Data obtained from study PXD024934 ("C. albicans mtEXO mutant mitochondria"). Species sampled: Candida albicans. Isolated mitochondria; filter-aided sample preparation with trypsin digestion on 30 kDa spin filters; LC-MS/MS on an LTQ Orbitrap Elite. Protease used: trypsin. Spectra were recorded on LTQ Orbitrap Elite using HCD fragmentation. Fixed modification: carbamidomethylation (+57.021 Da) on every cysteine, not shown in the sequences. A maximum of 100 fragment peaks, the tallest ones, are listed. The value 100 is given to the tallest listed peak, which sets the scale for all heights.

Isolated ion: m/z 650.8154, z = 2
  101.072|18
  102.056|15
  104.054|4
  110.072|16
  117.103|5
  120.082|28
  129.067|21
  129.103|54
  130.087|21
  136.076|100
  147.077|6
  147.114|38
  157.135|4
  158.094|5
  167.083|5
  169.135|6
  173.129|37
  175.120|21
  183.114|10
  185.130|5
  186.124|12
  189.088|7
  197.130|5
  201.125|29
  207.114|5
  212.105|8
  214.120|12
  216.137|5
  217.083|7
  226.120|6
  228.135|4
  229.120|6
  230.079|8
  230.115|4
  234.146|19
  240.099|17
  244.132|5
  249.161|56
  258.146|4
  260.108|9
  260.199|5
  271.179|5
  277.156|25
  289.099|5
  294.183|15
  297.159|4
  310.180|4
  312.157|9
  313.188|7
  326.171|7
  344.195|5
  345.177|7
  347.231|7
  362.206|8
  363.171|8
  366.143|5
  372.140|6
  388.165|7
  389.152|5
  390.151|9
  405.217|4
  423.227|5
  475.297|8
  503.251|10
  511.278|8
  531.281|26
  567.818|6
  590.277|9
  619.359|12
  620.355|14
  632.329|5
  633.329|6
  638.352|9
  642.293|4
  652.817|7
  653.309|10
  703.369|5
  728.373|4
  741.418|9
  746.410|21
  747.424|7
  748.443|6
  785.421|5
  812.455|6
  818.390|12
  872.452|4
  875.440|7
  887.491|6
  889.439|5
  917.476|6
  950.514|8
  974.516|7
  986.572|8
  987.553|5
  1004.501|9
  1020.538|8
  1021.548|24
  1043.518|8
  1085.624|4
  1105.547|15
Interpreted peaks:
147.11	y1 +K
234.15	y2 +S
362.21	y3 +Q
475.30	y4 +L
638.35	y5 +Y
785.42	y6 +F
872.45	y7 +S
1043.52	y9 +GN
129.10	y1-H2O
130.09	y1-NH3
216.14	y2-H2O
344.20	y3-H2O
345.18	y3-NH3
240.10	b2-H2O
102.06	a1
230.12	a2
642.29	precursor-NH3^2+
405.22	int YLQ
101.07	immonium Q
120.08	immonium F
136.08	immonium Y
Top candidate: EQGNSFYLQSK
ID confidence: almost certain, 99%
Modified residues: none
Monoisotopic mass: 1299.6095 Da
Precursor mass error: +5.2 ppm
Backbone bonds with an ion: 8 of 10
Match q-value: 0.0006
From protein: Mitochondrial import inner membrane translocase subunit TIM16 (PAM16, Q59ZW9)
Order taken from the database: E1-Q2, G3-N4